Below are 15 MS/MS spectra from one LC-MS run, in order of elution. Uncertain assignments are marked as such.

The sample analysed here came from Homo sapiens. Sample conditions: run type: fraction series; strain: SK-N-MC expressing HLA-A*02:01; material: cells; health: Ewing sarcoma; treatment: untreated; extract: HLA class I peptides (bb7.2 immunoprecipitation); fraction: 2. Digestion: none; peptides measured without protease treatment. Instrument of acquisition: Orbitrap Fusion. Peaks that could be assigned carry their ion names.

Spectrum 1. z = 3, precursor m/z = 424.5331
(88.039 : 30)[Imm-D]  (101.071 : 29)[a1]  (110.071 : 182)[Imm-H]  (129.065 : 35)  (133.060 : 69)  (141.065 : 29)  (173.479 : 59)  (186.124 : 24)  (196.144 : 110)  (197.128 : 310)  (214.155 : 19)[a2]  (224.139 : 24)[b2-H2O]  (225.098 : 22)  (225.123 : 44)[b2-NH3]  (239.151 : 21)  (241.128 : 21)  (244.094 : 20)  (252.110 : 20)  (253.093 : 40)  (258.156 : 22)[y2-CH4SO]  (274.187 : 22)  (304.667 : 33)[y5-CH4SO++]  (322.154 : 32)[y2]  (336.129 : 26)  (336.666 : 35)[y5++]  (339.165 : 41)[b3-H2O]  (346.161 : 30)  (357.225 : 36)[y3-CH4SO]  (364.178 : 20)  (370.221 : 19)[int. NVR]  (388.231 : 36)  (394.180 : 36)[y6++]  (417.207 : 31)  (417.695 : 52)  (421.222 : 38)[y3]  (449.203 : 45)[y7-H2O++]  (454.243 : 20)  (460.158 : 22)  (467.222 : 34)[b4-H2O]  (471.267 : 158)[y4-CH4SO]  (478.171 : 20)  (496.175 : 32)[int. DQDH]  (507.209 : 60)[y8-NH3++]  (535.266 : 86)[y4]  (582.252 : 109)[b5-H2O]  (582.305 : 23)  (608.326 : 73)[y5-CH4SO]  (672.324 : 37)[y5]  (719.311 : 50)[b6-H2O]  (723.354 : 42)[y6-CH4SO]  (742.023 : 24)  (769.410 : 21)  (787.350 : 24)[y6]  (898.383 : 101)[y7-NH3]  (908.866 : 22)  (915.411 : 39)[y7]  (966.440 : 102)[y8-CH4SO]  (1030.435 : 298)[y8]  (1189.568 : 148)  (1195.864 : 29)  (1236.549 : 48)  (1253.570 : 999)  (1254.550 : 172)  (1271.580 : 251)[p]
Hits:
  QLDQDHNVRM[Oxidation] (confidence 99%)

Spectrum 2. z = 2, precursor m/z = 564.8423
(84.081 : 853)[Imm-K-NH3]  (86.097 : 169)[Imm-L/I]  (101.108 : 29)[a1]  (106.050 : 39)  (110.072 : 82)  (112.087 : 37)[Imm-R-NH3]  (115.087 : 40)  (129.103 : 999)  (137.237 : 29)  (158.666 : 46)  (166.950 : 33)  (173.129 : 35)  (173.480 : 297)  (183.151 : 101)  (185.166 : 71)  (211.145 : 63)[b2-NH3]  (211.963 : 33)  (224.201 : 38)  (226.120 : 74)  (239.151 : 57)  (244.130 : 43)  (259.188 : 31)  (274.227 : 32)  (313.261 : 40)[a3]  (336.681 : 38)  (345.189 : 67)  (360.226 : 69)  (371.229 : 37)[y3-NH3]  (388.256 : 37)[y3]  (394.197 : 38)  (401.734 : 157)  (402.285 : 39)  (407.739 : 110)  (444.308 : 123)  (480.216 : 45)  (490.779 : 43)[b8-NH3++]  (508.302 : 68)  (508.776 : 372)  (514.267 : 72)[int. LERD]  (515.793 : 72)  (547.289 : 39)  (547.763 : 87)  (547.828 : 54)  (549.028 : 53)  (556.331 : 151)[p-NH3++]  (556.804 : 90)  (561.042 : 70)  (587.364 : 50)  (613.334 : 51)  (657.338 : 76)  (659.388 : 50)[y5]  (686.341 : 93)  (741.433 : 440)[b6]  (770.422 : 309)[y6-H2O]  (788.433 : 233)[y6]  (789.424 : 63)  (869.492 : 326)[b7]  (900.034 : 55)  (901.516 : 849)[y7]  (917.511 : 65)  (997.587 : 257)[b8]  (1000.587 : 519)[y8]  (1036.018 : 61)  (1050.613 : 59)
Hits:
  KVLERDQKL (confidence 99%)

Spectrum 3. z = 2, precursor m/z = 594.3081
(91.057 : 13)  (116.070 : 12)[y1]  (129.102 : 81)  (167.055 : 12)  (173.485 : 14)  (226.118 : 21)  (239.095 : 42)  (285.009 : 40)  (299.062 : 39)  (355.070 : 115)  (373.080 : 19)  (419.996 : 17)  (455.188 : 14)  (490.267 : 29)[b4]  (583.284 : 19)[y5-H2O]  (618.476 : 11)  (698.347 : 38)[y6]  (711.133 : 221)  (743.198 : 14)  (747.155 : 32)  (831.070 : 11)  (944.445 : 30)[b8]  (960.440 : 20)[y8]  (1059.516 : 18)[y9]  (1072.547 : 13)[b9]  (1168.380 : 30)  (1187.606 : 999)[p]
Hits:
  KVFDPQNDKP (confidence 90%)

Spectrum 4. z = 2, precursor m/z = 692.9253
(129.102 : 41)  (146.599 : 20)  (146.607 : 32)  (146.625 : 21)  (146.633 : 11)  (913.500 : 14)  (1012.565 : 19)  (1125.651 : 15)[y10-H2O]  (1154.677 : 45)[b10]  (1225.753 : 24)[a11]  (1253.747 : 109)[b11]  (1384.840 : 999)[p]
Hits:
  KLAEKEKVDLVL (confidence 60%)
  ENRKKKNNIKL (confidence 5%)
The fragments do not clearly separate these candidates.

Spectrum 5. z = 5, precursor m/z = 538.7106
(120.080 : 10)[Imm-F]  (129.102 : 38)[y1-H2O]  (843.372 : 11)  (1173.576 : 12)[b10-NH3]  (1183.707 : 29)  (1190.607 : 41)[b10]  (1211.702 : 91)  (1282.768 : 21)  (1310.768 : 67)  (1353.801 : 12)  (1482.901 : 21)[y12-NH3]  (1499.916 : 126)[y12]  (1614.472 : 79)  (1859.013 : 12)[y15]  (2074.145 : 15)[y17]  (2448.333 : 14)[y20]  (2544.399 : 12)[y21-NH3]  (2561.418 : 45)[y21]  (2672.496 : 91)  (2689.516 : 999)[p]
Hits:
  KLFNLSKEDDVRQYVVRKPLNK (confidence 60%)

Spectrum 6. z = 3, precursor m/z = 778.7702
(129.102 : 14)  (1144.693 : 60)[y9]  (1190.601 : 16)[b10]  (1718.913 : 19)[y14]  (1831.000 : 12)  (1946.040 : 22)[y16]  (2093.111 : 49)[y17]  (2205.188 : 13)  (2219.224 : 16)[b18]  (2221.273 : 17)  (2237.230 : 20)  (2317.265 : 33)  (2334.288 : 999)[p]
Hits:
  KLFNLSKEDDVRQYVVRKP (confidence 90%)

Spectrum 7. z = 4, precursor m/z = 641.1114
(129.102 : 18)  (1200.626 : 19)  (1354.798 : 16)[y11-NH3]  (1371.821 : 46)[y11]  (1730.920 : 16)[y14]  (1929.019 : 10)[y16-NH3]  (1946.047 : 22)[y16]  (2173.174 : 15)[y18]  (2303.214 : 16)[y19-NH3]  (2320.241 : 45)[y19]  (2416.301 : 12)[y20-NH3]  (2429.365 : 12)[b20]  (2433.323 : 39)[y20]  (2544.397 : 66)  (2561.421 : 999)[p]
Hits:
  KLFNLSKEDDVRQYVVRKPLN (confidence 90%)

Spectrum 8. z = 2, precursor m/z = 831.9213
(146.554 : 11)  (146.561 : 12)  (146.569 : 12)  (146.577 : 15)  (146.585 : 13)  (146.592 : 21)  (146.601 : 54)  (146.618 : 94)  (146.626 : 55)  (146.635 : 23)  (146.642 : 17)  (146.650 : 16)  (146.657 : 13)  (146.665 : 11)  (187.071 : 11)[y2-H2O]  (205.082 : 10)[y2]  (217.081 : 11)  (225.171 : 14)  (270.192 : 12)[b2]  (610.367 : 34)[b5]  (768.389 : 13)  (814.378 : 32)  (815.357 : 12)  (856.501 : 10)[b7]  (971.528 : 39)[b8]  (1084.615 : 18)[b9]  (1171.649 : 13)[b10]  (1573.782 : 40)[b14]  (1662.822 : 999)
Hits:
  RLPKDFVDLSTGEDA (confidence 90%)

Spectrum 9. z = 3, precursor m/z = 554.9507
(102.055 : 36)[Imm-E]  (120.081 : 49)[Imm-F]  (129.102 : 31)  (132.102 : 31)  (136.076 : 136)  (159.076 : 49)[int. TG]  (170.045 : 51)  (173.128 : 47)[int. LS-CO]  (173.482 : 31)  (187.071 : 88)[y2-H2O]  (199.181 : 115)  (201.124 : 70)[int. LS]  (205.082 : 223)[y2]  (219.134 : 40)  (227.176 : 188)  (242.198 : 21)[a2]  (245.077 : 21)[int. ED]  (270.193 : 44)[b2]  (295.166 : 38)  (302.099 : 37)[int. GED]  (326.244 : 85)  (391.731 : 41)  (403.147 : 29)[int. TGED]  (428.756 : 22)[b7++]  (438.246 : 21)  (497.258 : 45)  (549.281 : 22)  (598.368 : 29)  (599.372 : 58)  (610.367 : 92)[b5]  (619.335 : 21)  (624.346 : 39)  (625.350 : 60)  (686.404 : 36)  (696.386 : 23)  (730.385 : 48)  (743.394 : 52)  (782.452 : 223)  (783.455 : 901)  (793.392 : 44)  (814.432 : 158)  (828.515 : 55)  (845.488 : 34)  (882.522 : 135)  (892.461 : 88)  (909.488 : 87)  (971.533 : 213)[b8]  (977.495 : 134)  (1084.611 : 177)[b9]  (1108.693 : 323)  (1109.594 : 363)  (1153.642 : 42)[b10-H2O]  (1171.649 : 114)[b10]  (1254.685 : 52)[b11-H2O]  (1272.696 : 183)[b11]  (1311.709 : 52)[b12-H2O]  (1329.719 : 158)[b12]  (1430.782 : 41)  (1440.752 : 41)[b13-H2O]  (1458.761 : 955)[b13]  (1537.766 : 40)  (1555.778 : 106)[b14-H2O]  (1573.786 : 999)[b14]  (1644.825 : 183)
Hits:
  RLPKDFVDLSTGEDA (confidence 99%)

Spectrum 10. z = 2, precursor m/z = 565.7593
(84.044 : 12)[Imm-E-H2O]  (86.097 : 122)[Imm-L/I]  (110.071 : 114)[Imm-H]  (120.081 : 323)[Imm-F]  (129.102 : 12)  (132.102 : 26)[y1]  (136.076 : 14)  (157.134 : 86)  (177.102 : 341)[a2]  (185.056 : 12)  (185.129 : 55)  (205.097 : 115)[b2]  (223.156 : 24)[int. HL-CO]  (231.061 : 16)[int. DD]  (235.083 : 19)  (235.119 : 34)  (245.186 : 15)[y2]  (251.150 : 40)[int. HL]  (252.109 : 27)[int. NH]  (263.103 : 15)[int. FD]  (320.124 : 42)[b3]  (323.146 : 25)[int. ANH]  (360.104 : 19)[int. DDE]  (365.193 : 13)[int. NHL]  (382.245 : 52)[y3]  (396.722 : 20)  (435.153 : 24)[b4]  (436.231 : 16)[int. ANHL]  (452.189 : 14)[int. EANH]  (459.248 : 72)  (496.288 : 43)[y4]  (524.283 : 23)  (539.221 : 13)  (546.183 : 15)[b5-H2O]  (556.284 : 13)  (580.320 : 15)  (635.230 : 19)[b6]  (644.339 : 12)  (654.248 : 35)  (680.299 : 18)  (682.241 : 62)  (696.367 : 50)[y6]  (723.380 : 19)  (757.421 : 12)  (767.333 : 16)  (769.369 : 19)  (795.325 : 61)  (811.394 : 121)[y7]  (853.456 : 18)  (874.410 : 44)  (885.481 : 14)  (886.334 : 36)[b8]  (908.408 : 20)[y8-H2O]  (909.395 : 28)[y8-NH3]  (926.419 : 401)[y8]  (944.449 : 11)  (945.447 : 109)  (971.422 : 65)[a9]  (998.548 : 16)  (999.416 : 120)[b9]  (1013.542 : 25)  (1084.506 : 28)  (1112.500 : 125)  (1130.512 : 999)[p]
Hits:
  GFDDEANHLL (confidence 99%)

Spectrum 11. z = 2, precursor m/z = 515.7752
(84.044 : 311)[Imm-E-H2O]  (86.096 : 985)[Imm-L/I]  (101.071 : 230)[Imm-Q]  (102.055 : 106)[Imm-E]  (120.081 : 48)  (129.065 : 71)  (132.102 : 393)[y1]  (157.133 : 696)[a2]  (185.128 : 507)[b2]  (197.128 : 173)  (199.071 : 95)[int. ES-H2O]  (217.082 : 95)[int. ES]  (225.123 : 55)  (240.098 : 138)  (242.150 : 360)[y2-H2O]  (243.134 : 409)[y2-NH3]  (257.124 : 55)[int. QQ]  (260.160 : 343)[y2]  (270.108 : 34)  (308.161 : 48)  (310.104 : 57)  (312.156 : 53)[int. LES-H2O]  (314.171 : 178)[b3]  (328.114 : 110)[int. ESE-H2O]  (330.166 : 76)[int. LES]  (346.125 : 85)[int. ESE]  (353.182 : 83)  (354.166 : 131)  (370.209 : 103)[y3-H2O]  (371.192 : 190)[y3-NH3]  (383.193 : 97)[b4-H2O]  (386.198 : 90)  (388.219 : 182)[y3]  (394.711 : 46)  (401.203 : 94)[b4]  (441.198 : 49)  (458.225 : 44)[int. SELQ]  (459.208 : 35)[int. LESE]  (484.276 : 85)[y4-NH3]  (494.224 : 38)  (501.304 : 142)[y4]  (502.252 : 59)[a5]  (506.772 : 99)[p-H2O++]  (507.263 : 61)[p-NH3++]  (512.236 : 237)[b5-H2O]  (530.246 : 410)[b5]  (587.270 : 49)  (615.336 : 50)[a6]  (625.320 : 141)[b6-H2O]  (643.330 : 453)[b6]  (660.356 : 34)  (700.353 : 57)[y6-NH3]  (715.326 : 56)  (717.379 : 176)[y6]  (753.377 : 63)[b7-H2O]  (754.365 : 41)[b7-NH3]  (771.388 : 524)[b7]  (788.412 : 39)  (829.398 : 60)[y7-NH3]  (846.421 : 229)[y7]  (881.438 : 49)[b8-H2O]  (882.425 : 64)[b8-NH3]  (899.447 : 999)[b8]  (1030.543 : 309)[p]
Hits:
  ALESELQQL (confidence 99%)

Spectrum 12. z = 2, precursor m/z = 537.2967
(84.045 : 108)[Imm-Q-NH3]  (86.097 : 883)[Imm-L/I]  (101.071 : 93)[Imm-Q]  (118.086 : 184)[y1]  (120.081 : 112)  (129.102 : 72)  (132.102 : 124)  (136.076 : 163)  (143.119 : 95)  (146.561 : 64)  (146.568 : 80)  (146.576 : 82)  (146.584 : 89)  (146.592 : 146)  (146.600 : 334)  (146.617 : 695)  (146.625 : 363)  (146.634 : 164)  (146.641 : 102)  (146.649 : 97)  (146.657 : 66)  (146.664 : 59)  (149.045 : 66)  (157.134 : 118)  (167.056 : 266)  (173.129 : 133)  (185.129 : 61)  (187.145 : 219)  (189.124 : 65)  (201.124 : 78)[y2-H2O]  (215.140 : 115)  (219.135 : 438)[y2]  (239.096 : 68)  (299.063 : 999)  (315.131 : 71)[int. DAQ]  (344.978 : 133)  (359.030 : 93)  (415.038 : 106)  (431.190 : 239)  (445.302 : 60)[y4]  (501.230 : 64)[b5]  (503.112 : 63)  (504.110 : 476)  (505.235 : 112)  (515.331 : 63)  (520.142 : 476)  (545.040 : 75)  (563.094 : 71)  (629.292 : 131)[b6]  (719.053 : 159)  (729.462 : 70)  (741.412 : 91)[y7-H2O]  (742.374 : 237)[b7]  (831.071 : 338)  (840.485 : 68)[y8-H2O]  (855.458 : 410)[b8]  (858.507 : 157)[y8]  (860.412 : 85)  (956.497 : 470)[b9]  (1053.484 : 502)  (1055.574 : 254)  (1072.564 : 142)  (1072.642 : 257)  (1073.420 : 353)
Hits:
  SQVDAQLLTV (confidence 95%)

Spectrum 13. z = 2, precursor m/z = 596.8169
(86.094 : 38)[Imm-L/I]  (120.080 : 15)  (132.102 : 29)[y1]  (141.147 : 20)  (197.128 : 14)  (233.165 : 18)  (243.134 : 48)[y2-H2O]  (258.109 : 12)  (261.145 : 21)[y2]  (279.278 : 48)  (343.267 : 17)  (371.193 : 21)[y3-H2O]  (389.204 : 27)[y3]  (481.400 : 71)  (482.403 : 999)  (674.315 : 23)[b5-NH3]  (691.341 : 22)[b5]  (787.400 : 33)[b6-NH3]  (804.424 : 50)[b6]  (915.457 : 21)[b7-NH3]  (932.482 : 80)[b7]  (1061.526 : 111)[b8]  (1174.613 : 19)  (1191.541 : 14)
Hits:
  EYLREIQEL (confidence 90%)

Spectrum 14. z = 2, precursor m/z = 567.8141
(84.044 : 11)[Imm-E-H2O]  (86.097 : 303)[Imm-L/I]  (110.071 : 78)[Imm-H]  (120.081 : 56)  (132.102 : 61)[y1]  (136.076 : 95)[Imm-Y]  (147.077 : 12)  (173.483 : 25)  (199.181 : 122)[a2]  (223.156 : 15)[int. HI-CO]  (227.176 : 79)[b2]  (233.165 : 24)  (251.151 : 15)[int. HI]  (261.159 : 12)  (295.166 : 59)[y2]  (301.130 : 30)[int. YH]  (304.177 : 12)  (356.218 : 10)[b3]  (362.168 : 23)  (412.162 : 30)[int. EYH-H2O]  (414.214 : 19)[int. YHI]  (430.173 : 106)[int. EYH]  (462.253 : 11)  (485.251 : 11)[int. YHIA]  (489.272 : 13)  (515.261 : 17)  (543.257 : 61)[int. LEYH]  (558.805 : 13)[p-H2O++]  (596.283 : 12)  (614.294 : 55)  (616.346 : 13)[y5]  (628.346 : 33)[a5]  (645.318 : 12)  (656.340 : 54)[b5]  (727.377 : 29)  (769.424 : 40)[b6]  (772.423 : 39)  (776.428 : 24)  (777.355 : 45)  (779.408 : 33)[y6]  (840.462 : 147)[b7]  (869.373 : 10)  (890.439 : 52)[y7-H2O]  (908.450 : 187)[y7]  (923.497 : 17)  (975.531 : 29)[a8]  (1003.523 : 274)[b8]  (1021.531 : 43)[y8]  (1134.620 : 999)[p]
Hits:
  LLEYHIAYL (confidence 99%)
Probably mixed in: FLLDPSVSQGA (2+), giving y2 147.077, b2 261.159, y4 362.168, b4 489.272, y7 645.318, b7 772.423

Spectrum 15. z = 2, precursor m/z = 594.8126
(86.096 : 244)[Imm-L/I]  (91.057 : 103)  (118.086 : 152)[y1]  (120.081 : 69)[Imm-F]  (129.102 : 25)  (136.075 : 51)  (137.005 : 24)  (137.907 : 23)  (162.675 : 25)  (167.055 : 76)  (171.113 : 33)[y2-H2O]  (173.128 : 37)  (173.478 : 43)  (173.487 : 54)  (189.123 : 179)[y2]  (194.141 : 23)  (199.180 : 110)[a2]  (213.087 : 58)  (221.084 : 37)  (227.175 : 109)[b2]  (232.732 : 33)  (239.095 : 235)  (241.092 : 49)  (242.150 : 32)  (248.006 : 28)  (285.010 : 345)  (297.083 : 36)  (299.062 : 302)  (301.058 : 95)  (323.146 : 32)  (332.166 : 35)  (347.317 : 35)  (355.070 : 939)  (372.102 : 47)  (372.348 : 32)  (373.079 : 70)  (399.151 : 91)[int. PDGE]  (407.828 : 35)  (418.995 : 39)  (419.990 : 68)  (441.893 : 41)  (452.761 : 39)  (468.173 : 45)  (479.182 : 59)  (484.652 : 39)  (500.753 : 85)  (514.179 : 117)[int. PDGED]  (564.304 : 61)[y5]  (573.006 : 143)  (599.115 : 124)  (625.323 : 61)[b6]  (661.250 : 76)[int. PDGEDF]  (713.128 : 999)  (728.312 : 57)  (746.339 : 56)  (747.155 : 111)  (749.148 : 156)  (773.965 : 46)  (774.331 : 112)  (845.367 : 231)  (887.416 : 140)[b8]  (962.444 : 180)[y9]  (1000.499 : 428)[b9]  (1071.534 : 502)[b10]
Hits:
  ILPDGEDFLAV (confidence 99%)